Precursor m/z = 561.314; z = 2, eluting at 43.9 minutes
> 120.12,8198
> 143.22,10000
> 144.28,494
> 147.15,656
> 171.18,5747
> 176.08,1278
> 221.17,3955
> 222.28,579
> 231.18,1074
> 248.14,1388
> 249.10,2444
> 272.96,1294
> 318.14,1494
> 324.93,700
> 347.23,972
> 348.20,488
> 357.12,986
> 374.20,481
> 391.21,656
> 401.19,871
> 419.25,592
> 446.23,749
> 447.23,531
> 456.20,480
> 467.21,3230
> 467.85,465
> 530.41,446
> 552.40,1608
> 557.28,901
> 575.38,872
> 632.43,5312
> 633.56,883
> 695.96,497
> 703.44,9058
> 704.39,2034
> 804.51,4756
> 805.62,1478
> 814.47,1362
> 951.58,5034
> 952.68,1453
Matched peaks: 147.15 (y1) | 248.14 (y2) | 347.23 (y3) | 446.23 (y4) | 575.38 (y5) | 632.43 (y6) | 703.44 (y7) | 804.51 (y8) | 951.58 (y9) | 171.18 (b2) | 318.14 (b3) | 419.25 (b4) | 231.18 (y2-NH3) | 557.28 (y5-H2O) | 401.19 (b4-H2O) | 143.22 (a2) | 391.21 (a4) | 552.40 (precursor-H2O(2+)) | 120.12 (Imm-F) | 633.56 (y6 13C) | 704.39 (y7 13C) | 805.62 (y8 13C) | 952.68 (y9 13C)
Possible peptides:
- AVFTAGEVVTK, probability 99%
Molecular formula: C51H84N12O16 | Monoisotopic mass: 1120.6128 Da | Backbone bonds with an ion: 9 of 10 | Precursor neutral mass: 1120.613 Da

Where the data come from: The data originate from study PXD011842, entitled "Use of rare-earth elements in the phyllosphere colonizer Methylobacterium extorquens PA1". Organism(s): Methylorubrum extorquens PA1. Recorded for this sample: strain: PA1; material: bacterial cells. The digesting enzyme was trypsin. Instrument = Orbitrap Fusion; fragmentation = HCD. Fragment m/z values are accurate only to about 0.5.